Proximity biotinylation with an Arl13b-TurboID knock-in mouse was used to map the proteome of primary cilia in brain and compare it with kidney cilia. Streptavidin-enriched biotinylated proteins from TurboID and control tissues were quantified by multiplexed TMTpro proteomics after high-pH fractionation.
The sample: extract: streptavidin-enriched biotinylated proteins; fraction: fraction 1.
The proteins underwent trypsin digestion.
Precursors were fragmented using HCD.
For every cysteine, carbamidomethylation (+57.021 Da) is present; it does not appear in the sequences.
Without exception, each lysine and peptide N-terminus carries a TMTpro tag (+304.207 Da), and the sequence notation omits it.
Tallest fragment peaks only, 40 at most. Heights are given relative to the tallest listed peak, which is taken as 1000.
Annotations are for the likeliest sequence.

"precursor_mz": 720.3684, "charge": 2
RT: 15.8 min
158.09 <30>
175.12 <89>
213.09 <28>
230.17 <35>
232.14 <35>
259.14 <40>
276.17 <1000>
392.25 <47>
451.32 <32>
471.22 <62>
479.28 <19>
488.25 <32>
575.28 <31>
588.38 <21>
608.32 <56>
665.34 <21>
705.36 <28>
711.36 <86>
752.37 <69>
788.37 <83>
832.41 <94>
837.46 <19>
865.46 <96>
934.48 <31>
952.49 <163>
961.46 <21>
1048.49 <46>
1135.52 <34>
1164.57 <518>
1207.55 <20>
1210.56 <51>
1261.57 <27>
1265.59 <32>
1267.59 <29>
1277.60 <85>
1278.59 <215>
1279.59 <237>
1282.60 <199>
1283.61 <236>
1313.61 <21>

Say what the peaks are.
175.12	y1
276.17	y2
488.25	y4
575.28	y5
832.41	y8
961.46	y9
1048.49	y10
392.25	b1
479.28	b2
608.32	b3
665.34	b4
752.37	b5
865.46	b6
952.49	b7
1164.57	b9
158.09	y1-NH3
259.14	y2-NH3
471.22	y4-NH3
934.48	b7-H2O
837.46	a6
711.36	precursor-H2O²⁺
213.09	internal PD

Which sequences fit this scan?
SSEGSLSPDTR (99%)